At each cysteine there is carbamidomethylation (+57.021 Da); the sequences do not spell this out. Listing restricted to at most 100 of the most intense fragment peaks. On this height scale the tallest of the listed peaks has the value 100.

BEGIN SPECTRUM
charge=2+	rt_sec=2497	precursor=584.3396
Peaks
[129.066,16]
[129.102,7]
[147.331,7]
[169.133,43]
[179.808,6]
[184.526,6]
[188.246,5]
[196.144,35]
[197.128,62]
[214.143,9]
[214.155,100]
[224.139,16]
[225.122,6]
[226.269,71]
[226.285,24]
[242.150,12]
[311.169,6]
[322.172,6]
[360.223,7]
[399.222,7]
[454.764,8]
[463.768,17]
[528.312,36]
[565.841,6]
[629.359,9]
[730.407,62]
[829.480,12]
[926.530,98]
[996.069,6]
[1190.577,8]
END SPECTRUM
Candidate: QIPVTTPAAAAK (very high)
Mods: none | Error: -1.1 ppm | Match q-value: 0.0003 | Protein's organism: Chlamydomonas reinhardtii | Neutral mass: 1166.665 Da | Residues the ladder does not order: Q1-I2, P7-A8, A9-K12
Fragment assignments:
mz,ion
360.22,y4
528.31,y6 +PA
629.36,y7 +T
730.41,y8 +T
829.48,y9 +V
926.53,y10 +P
463.77,y10^2
242.15,b2 +QI
129.10,y1-H2O
454.76,y10-H2O^2
224.14,b2-H2O
225.12,b2-NH3
322.17,b3-NH3
214.16,a2
169.13,int. PV-CO
197.13,int. PV
311.17,int. PAAA
399.22,int. PVTT

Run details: The study covers Synechocystis sp. PCC 6803 and Chlamydomonas reinhardtii. The digestion used trypsin. Ion dissociation was performed by HCD.